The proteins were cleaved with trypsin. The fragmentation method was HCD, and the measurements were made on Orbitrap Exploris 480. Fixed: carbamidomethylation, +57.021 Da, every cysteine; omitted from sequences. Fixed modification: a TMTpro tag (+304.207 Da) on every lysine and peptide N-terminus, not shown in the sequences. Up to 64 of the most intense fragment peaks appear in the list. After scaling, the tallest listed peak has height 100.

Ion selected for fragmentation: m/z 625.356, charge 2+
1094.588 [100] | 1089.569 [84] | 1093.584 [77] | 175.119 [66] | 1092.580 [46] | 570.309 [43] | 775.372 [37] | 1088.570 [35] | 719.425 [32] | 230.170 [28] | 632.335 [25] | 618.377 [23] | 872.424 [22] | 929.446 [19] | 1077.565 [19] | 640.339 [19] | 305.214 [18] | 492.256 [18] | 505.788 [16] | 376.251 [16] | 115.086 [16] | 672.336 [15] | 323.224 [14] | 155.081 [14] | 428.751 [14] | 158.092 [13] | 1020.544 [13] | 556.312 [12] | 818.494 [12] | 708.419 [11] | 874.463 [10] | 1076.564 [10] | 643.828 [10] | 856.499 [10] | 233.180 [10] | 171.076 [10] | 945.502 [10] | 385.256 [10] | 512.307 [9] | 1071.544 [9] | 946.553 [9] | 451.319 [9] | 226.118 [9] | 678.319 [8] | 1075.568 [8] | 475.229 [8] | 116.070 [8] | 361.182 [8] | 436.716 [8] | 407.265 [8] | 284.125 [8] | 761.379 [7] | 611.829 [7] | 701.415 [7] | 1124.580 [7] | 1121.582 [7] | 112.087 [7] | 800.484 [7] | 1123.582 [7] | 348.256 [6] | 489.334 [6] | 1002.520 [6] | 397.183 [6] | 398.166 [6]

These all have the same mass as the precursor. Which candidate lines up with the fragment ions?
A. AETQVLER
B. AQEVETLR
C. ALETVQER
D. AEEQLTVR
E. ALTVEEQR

C fits best. b and y ions that find a matching peak: 4 for A, 3 for B, 10 for C, 3 for D and 6 for E.

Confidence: 99%
Peak identities: R-NH3 immonium (112.087), y1-NH3 (158.092), y1 (175.119), whole tag (305.214), a1 (348.256), b1 (376.251), b2 (489.334), b3 (618.377), y5 (632.335), b4-H2O (701.415), b4 (719.425), y6 (761.379), b5-H2O (800.484), b5 (818.494), y7 (874.463), b6 (946.553)